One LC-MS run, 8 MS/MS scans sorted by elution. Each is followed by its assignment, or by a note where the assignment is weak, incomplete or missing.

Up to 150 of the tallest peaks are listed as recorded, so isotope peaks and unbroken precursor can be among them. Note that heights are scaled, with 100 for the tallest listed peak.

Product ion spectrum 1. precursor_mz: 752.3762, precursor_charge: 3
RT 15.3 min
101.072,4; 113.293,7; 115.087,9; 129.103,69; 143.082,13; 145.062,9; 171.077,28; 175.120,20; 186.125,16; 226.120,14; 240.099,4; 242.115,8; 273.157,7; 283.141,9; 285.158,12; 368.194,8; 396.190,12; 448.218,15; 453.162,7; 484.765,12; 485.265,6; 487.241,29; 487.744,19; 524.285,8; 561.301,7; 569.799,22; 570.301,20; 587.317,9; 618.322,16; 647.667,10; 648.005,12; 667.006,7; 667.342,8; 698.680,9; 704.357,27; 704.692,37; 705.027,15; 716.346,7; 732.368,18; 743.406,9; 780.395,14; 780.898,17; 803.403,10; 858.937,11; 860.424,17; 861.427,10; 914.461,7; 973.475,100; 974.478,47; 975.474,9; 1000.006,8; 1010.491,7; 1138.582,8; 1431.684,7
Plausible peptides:
1. GSP(+15.99)GPQGVKGESGKP(+15.99)GANGLSGER: leaning
Peak annotations:
973.48  y10
974.48  y10 isotope
704.69  y22(3+) isotope
487.24  y10(2+)
171.08  int. P(+15.99)G
704.36  y22(3+)
175.12  y1
487.74  y10(2+) isotope
732.37  y7
860.42  y9
780.90  y16(2+) isotope
186.13  int. KG
618.32  y6
705.03  y22(3+) 2nd isotope
448.22  y4
780.40  y16(2+)
226.12  int. PQ
143.08  int. P(+15.99)G-CO
396.19  int. P(+15.99)GPQ
285.16  int. QGV
803.40  y8
861.43  y9 isotope
283.14  int. GPQ
145.06  b2
975.47  y10 2nd isotope
242.12  int. P(+15.99)GA
273.16  int. SGK
716.35  y15(2+)
561.30  y5
1010.49  b11
1431.68  y15
240.10  b3-H2O
101.07  imm Q

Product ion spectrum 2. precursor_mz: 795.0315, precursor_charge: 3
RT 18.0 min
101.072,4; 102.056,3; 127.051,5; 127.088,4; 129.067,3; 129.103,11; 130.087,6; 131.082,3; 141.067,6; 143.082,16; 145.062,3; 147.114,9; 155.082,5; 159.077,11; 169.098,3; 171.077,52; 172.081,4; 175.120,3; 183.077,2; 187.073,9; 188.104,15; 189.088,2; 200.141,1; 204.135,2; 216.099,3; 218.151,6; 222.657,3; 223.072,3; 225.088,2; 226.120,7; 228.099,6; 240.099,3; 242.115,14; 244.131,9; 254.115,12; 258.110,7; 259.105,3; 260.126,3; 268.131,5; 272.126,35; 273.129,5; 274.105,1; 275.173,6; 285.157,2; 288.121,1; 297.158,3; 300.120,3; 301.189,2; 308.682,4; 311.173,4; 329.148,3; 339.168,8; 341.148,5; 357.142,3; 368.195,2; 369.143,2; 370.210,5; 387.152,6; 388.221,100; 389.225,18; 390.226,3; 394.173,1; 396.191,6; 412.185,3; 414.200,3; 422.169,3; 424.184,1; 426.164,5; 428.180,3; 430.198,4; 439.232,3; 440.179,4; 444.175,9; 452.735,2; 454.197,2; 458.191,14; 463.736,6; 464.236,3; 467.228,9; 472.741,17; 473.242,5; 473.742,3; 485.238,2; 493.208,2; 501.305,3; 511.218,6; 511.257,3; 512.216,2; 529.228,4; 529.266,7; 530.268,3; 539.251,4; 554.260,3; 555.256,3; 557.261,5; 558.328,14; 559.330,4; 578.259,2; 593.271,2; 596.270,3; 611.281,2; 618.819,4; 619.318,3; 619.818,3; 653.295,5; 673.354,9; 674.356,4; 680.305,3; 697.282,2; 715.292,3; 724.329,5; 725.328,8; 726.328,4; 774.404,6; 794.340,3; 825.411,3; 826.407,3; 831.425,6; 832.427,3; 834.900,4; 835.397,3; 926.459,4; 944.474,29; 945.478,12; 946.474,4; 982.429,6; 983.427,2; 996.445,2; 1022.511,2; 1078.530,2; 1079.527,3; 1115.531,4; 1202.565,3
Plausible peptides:
1. GEP(+15.99)GTP(+15.99)GSP(+15.99)GPAGASGNP(+15.99)GTDGIP(+15.99)GAK: leaning
Peak annotations:
388.22  y4
171.08  int. P(+15.99)G
272.13  a3
944.47  y10
389.23  y4 isotope
472.74  y10(2+)
143.08  int. P(+15.99)G-CO
558.33  y6
242.12  int. P(+15.99)GA
458.19  b5
945.48  y10 isotope
129.10  y1-H2O
159.08  a2
673.35  y7
187.07  b2
467.23  int. P(+15.99)GPAGA
147.11  y1
444.18  int. P(+15.99)GTDG
339.17  int. P(+15.99)GPA
226.12  int. GPA
258.11  int. P(+15.99)GS
130.09  y1-NH3
463.74  y10-H2O(2+)
275.17  y3
774.40  y8
228.10  int. NP(+15.99)
396.19  int. P(+15.99)GPAG
218.15  y2
831.43  y9
387.15  int. P(+15.99)GTD
473.24  y10(2+) isotope
557.26  int. P(+15.99)GTDGI
273.13  a3 isotope
370.21  y4-H2O
155.08  int. GP
127.05  int. GS-H2O
268.13  int. P(+15.99)GP
440.18  b5-H2O
430.20  a5
172.08  int. P(+15.99)G isotope
529.23  int. P(+15.99)GTP(+15.99)GS
834.90  y19(2+)
1115.53  y12
127.09  int. GP-CO
674.36  y7 isotope
946.47  y10 2nd isotope
926.46  y10-H2O
559.33  y6 isotope
101.07  int. AG-CO
145.06  int. GS
129.07  int. AG
169.10  int. PA
102.06  imm E
329.15  a4
428.18  int. P(+15.99)GSP(+15.99)G
1202.57  y13
259.11  int. SGN
832.43  y9 isotope
357.14  b4
297.16  int. PAGA
715.29  b8
464.24  y10-H2O(2+) isotope
240.10  int. P(+15.99)GS-H2O
501.31  y5
300.12  b3
835.40  y19(2+) isotope
473.74  y10(2+) 2nd isotope
216.10  int. GAS
390.23  y4 2nd isotope
697.28  b8-H2O
593.27  y13-NH3(2+)
274.11  int. GTD
200.14  y2-H2O

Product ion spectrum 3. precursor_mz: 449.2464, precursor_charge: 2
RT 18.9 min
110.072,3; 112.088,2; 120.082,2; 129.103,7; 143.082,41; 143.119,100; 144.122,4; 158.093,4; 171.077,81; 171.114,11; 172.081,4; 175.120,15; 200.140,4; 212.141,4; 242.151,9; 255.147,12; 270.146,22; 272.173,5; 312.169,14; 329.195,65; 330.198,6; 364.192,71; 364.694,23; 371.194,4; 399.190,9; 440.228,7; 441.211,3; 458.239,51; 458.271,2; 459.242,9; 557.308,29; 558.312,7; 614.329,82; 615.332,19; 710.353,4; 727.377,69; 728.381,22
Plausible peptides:
1. GLP(+15.99)GVEGPR: fairly confident
Peak annotations:
143.12  a2
614.33  y6
171.08  int. P(+15.99)G
364.19  y7(2+)
727.38  y7
329.20  y3
458.24  y4
143.08  int. P(+15.99)G-CO
557.31  y5
364.69  y7(2+) isotope
728.38  y7 isotope
270.15  int. P(+15.99)GV
615.33  y6 isotope
175.12  y1
312.17  y3-NH3
255.15  y2-NH3
171.11  b2
459.24  y4 isotope
399.19  int. P(+15.99)GVE
558.31  y5 isotope
440.23  y4-H2O
330.20  y3 isotope
272.17  y2
144.12  a2 isotope
158.09  y1-NH3
172.08  int. P(+15.99)G isotope
710.35  y7-NH3
441.21  y4-NH3
112.09  imm R-NH3

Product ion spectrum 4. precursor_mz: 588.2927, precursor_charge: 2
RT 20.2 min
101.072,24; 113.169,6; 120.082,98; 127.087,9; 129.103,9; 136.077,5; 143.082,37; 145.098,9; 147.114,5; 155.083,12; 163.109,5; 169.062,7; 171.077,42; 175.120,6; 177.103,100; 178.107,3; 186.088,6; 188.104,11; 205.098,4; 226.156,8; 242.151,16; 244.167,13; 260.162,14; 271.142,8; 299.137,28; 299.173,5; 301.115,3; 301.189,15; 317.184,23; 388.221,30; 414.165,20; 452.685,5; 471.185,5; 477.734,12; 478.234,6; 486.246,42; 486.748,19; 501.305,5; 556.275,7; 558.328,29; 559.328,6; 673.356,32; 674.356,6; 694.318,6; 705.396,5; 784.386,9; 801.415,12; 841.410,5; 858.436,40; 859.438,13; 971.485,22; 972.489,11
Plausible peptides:
1. GFP(+15.99)GQDGLAGP(+15.99)K: leaning
Peak annotations:
177.10  a2
120.08  imm F
171.08  int. P(+15.99)G
486.25  y10(2+)
858.44  y9
143.08  int. P(+15.99)G-CO
673.36  y7
388.22  y4
558.33  y6
299.14  int. P(+15.99)GQ
101.07  imm Q
317.18  y3
971.49  y10
414.17  int. P(+15.99)GQD
486.75  y10(2+) isotope
242.15  y2-H2O
260.16  y2
859.44  y9 isotope
477.73  y10-NH3(2+)
801.42  y8
972.49  y10 isotope
784.39  y8-NH3
129.10  y1-H2O
559.33  y6 isotope
186.09  int. GQ
674.36  y7 isotope
478.23  y10-NH3(2+) isotope
299.17  y3-H2O
501.31  y5
147.11  y1
841.41  y9-NH3
471.19  int. P(+15.99)GQDG
205.10  b2
178.11  a2 isotope
301.12  int. GQD

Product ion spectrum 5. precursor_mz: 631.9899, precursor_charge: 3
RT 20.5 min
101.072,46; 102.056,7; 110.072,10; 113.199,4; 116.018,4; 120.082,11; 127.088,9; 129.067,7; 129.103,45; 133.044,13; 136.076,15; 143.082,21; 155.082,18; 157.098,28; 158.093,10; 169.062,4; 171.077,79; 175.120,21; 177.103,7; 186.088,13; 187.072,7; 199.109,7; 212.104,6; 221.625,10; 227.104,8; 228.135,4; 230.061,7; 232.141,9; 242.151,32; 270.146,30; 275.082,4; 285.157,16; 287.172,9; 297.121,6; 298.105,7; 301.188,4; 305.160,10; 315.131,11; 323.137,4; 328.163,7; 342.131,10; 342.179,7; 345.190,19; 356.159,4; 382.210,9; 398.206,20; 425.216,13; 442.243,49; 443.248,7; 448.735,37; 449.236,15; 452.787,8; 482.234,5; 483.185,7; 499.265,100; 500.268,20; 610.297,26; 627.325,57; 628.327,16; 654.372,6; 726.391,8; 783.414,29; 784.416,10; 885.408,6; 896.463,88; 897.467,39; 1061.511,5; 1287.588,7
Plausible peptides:
1. GVQGEQGATGLP(+15.99)GVQGPP(+15.99)GR: leaning
Peak annotations:
499.27  y5
896.46  y9
171.08  int. P(+15.99)G
627.33  y6
442.24  y4
101.07  imm Q
129.10  a2
897.47  y9 isotope
448.74  y9(2+)
270.15  int. P(+15.99)GV
783.41  y8
157.10  b2
610.30  y6-NH3
175.12  y1
143.08  int. P(+15.99)G-CO
398.21  int. P(+15.99)GVQ
500.27  y5 isotope
345.19  y3
155.08  int. GP
628.33  y6 isotope
285.16  b3
449.24  y9(2+) isotope
425.22  y4-NH3
186.09  int. QG
315.13  int. QGE
158.09  y1-NH3
221.63  y4(2+)
784.42  y8 isotope
382.21  int. VQGP
127.09  int. GP-CO
232.14  y2
726.39  y7
129.07  int. GA
328.16  y3-NH3
187.07  int. GE
342.18  b4
102.06  imm E
443.25  y4 isotope
885.41  b10
297.12  int. QGE-H2O
482.23  y5-NH3
169.06  int. GE-H2O
228.14  int. VQ

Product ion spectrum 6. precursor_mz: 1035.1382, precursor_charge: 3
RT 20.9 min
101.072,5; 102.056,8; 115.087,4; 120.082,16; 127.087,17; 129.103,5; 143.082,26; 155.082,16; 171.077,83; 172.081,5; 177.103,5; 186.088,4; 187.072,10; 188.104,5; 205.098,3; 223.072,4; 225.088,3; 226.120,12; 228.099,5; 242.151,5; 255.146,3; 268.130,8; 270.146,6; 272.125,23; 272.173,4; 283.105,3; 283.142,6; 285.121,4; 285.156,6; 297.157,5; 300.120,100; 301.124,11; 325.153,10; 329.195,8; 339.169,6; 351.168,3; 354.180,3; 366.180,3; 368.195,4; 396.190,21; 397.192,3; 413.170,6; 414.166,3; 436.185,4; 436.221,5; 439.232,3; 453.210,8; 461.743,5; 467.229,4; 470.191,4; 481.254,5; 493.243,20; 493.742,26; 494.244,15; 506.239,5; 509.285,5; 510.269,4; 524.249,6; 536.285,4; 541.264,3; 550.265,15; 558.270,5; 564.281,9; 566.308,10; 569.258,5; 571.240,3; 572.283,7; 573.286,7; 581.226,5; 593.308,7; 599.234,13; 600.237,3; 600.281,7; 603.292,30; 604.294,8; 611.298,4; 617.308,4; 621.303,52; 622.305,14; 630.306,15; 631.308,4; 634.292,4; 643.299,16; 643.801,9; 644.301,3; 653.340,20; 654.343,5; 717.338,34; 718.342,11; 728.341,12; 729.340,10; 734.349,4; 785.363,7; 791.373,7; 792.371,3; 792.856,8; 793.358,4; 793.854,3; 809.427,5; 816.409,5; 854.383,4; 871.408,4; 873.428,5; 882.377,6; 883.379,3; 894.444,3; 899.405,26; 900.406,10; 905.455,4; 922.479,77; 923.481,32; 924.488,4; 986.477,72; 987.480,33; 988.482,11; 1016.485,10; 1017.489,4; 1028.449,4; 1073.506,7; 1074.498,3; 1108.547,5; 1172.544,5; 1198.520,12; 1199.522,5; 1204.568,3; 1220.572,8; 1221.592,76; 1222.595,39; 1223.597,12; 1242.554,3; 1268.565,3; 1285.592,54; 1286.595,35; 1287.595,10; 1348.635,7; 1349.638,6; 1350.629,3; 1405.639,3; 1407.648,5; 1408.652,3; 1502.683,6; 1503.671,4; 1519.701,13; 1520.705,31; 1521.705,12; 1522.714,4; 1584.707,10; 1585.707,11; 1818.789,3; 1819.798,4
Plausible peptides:
1. GPP(+15.99)GPAGAP(+15.99)GPQGFQGNP(+15.99)GEP(+15.99)GEP(+15.99)GVSGP(+15.99)MGPR: leaning
Peak annotations:
300.12  int. P(+15.99)GE
986.48  y10
1285.59  y13
621.30  b8
1286.60  y13 isotope
717.34  y7
987.48  y10 isotope
603.29  b8-H2O
493.74  y10(2+)
396.19  int. P(+15.99)GPQ
493.24  b6
127.09  a2
120.08  imm F
155.08  b2
643.30  y13(2+)
550.27  b7
630.31  y6
494.24  y10(2+) isotope
622.31  b8 isotope
599.23  int. P(+15.99)GEP(+15.99)GE
1519.70  b17
226.12  int. GPA
718.34  y7 isotope
988.48  y10 2nd isotope
1585.71  y16 isotope
301.12  int. P(+15.99)GE isotope
1287.60  y13 2nd isotope
1016.49  b12
1584.71  y16
325.15  b4
643.80  y13(2+) isotope
604.29  b8-H2O isotope
1220.57  b14
792.86  y16(2+)
268.13  b3
453.21  int. P(+15.99)GPQG
102.06  imm E
329.20  y3
600.28  int. P(+15.99)GPQGF
791.37  b10
1348.64  b15
593.31  a8
1073.51  b13
413.17  int. P(+15.99)GEP(+15.99)
270.15  int. P(+15.99)GV
1349.64  b15 isotope
1502.68  b17-NH3
283.14  int. GPQ
339.17  int. P(+15.99)GPA
1172.54  y12
101.07  imm Q
436.22  int. PP(+15.99)GPA
297.16  a4
558.27  int. PQGFQ
873.43  y9
816.41  y8
569.26  int. P(+15.99)GEP(+15.99)GV
1017.49  b12 isotope
467.23  int. P(+15.99)GPAGA
793.36  y16(2+) isotope
470.19  int. P(+15.99)GEP(+15.99)G
631.31  y6 isotope
272.17  y2
634.29  y13-H2O(2+)
285.12  int. GNP(+15.99)
734.35  b9
1350.63  b15 2nd isotope
600.24  int. P(+15.99)GEP(+15.99)GE isotope
1268.57  y13-NH3
397.19  int. P(+15.99)GPQ isotope
644.30  y13(2+) 2nd isotope
792.37  b10 isotope
414.17  int. NP(+15.99)GE
255.15  y2-NH3
793.85  y16(2+) 2nd isotope

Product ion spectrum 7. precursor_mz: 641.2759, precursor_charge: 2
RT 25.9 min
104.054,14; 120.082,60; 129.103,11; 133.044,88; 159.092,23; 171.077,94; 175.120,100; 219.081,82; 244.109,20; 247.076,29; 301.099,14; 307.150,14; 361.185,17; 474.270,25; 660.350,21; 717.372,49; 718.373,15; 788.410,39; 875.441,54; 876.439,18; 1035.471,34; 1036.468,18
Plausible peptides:
1. DMC(+57.02)SAGWLADR: confident
Peak annotations:
175.12  y1
133.04  imm C(cam)
219.08  a2
875.44  y8
717.37  y6
788.41  y7
1035.47  y9
247.08  b2
474.27  y4
159.09  imm W
660.35  y5
244.11  int. GW
1036.47  y9 isotope
876.44  y8 isotope
361.19  y3
718.37  y6 isotope
104.05  imm M

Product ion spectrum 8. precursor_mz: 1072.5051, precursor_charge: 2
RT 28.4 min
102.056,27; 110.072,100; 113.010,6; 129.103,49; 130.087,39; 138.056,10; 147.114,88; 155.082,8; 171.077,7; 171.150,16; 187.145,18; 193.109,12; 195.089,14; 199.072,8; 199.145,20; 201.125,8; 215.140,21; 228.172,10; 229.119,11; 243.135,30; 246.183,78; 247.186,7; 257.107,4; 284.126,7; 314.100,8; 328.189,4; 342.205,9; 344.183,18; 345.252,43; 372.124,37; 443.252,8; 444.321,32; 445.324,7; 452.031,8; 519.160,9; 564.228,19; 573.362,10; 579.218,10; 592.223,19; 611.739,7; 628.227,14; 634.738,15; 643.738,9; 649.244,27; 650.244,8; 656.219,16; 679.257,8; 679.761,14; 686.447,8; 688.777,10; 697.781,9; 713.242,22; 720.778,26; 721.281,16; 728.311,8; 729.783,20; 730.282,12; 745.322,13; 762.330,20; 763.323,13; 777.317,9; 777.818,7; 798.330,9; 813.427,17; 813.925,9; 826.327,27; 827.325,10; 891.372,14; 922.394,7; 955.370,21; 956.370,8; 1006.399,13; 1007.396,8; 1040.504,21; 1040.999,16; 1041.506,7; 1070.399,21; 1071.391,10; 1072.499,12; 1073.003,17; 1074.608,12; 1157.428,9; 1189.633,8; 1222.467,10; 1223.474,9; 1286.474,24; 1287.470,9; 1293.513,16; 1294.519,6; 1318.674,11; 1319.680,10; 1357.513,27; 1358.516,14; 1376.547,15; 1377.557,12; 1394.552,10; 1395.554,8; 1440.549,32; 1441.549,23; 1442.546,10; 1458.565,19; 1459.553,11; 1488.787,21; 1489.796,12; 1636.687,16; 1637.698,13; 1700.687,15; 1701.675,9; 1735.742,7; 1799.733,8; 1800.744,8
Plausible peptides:
1. C(+39.99)EVM(+15.99)HGIEDSEATLEVVVK: leaning
Peak annotations:
110.07  imm H
147.11  y1
246.18  y2
129.10  y1-H2O
345.25  y3
130.09  y1-NH3
372.12  b3
1440.55  b13-H2O
444.32  y4
243.14  int. IE
826.33  b7
102.06  imm E
649.24  b6-CH4SO
1357.51  b12
720.78  b13-H2O(2+)
1286.47  b11
1441.55  b13-H2O isotope
713.24  b6
1488.79  y14
955.37  b8
1070.40  b9
1040.50  parent-CH4SO(2+)
215.14  int. TL
199.15  int. VV
729.78  b13(2+)
762.33  b7-CH4SO
1458.57  b13
592.22  b5-CH4SO
187.15  int. TL-CO
344.18  int. TLE
1073.00  parent(2+) isotope
813.43  y15(2+)
656.22  b5
171.15  int. VV-CO
1293.51  b12-CH4SO
721.28  b13-H2O(2+) isotope
1636.69  b15-CH4SO
1041.00  parent-CH4SO(2+) isotope
1700.69  b15
634.74  b11-H2O(2+)
628.23  a5
891.37  b16-H2O(2+)
195.09  int. HG
1358.52  b12 isotope
1637.70  b15-CH4SO isotope
1006.40  b9-CH4SO
1489.80  y14 isotope
1074.61  y10
730.28  b13(2+) isotope
1072.50  parent(2+)
229.12  int. EV
1318.67  y12
1222.47  b11-CH4SO
573.36  y5
1394.55  b13-CH4SO
1319.68  y12 isotope
579.22  b10(2+)
228.17  y2-H2O
827.33  b7 isotope
1442.55  b13-H2O 2nd isotope
813.93  y15(2+) isotope
519.16  b4
1223.47  b11-CH4SO isotope
342.21  int. LEV
1157.43  b10
777.32  b14-H2O(2+)
1287.47  b11 isotope
643.74  b11(2+)
798.33  a7
1189.63  y11
650.24  b6-CH4SO isotope
679.26  b12(2+)
201.13  int. EV-CO
956.37  b8 isotope
1395.55  b13-CH4SO isotope
686.45  y6
443.25  int. TLEV
1007.40  b9-CH4SO isotope
247.19  y2 isotope
1041.51  parent-CH4SO(2+) 2nd isotope
777.82  b14-H2O(2+) isotope
445.32  y4 isotope
1294.52  b12-CH4SO isotope
328.19  int. EVV

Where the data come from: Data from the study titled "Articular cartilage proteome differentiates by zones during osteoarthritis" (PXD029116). The sample material stems from Homo sapiens. The digesting enzyme was trypsin. Instrument of acquisition: Q Exactive.